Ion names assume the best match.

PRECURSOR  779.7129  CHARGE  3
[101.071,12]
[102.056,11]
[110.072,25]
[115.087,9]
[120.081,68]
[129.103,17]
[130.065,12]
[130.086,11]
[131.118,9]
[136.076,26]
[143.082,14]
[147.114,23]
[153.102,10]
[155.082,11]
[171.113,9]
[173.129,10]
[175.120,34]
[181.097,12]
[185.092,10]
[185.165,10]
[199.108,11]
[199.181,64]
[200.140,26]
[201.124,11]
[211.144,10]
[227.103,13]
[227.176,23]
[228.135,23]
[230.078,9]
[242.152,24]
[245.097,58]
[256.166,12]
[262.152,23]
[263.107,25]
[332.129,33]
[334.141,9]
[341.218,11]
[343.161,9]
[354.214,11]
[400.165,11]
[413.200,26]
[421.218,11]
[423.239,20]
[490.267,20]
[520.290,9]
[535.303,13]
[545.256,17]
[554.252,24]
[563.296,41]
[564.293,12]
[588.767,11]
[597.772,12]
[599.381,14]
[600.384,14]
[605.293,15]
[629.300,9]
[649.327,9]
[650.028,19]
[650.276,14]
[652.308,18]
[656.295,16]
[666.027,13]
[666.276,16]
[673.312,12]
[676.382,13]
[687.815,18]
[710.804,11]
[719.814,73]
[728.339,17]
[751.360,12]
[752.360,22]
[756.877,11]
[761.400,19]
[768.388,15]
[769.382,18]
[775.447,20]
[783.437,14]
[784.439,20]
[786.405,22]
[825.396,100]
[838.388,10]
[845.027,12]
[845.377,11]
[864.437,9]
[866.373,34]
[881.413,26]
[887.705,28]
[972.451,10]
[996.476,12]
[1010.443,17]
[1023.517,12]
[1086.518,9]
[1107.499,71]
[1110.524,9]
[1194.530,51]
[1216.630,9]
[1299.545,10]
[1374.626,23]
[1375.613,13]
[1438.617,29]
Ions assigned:
mz,ion
175.12,y1 +R
262.15,y2 +S
490.27,y4 +EV
605.29,y5 +D
752.36,y6 +F
881.41,y7 +E
1010.44,y8 +E
1107.50,y9 +P
554.25,y9^2+
1194.53,y10 +S
597.77,y10^2+
1438.62,y12 +PM[Oxidation]
719.81,y12^2+
242.15,b2 +LQ
673.31,b6
786.41,b7 +L
545.26,y9-18^2+
588.77,y10-18^2+
1374.63,y12-64
687.82,y12-64^2+
710.80,y12-18^2+
656.30,b6-17
768.39,b7-18
769.38,b7-17
332.13,internal PM[Oxidation]S
341.22,internal NLL
343.16,internal DNL
101.07,imm Q
102.06,imm E
120.08,imm F
Candidate: LQTTDNLLPM[Oxidation]SPEEFDEVSR
Conf.: probable, 90%
Other possibilities: none found
Calculated monoisotopic mass: 2336.0842 Da; Explained intensity: 38%; Taxon: Homo sapiens

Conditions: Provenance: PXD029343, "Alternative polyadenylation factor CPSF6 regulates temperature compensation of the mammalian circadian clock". The biological material was derived from Homo sapiens. Peptides were generated by digestion with trypsin. Which instrument and fragmentation? Q Exactive HF and HCD.